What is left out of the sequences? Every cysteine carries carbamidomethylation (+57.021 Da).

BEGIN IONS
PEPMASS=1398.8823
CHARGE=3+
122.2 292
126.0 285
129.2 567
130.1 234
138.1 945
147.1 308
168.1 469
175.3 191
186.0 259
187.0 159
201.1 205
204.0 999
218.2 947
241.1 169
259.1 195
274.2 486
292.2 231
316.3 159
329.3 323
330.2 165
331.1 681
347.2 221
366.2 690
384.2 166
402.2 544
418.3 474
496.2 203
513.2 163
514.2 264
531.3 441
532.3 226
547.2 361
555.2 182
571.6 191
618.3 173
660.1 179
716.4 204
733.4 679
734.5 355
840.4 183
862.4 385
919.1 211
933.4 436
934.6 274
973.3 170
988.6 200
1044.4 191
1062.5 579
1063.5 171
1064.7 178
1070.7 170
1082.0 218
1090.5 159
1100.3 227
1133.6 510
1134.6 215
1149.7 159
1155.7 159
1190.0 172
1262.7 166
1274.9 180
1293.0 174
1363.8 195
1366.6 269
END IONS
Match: SDQAEEGGS(+79.97)EKEGSSEKEEGEQEEGETEAEAEGEEAEAK (0.45); else SDQAEEGGSEKEGS(+79.97)SEKEEGEQEEGETEAEAEGEEAEAK (0.25); else SDQAEEGGSEKEGSS(+79.97)EKEEGEQEEGETEAEAEGEEAEAK (0.20); else SDQAEEGGSEKEGSSEKEEGEQEEGET(+79.97)EAEAEGEEAEAK (0.05)
Too few site-determining ions to place the modification firmly.
Species: Homo sapiens
Fragment annotation under the best match: 218.2 is y2 | 331.1 is b3 | 733.4 is y7 | 1062.5 is y10 | 129.2 is y1-H2O | 402.2 is b4 | 1133.6 is y11 | 274.2 is y5++ | 418.3 is y4 | 531.3 is b5 | 933.4 is y9 | 862.4 is y8 | 547.2 is y5 | 734.5 is y7 isotope | 329.3 is y3-H2O | 147.1 is y1 | 934.6 is y9 isotope | 514.2 is b5-NH3 | 347.2 is y3 | 1134.6 is y11 isotope | 201.1 is y2-NH3 | 716.4 is y7-NH3 | 988.6 is b19-H3PO4++ | 1044.4 is y10-H2O | 1063.5 is y10 isotope | 384.2 is b4-H2O | 1262.7 is y12 | 513.2 is b5-H2O

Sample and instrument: The material is from Homo sapiens. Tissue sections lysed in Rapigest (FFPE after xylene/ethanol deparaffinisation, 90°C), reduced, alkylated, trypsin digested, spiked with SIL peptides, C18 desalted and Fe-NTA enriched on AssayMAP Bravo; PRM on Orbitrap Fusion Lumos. Note that the instrument was Orbitrap Fusion Lumos. MS2 resolution: low (0.5 m/z tolerance).